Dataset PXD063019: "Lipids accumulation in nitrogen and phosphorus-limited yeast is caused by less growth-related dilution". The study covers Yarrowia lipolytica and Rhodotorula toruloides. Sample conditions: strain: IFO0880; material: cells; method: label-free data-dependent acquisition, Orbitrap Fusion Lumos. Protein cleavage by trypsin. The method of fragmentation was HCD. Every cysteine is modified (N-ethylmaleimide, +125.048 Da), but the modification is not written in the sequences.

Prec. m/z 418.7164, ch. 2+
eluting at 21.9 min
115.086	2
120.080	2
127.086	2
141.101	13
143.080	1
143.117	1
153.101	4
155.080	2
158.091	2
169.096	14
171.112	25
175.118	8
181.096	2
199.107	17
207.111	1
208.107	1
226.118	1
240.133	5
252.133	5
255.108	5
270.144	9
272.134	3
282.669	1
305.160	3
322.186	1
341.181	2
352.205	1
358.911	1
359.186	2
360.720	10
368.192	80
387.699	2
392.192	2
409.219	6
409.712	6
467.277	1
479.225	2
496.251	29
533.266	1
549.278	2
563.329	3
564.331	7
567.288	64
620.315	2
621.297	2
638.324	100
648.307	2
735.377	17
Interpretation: TPAASSFR
Match confidence: very high, 99%
Alternative assignments: -
Modifications: none
Molecular formula: C36H57N11O12
Monoisotopic mass: 835.4188 Da
Error: -0.7 ppm
Share of listed intensity explained: 89%
Cleavages seen: 7 of 7
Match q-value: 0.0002
Observed mass: 835.418 Da
Stretches of unproven order: none
Peak annotations: AA-CO internal = 115.086, imm. F = 120.080, PA-CO internal = 141.101, AA internal = 143.080, y1-NH3 = 158.091, PA internal = 169.096, a2 = 171.112, y1 = 175.118, b2-H2O = 181.096, b2 = 199.107, PAA internal = 240.133, b3-H2O = 252.133, b3 = 270.144, y2-NH3 = 305.160, y2 = 322.186, b4 = 341.181, y7-H2O²⁺ = 359.186, y7²⁺ = 368.192, y3-NH3 = 392.192, y3 = 409.219, precursor-H2O²⁺ = 409.712, y4-NH3 = 479.225, y4 = 496.251, y5-H2O = 549.278, y5 = 567.288, y6-H2O = 620.315, y6-NH3 = 621.297, y6 = 638.324, y7 = 735.377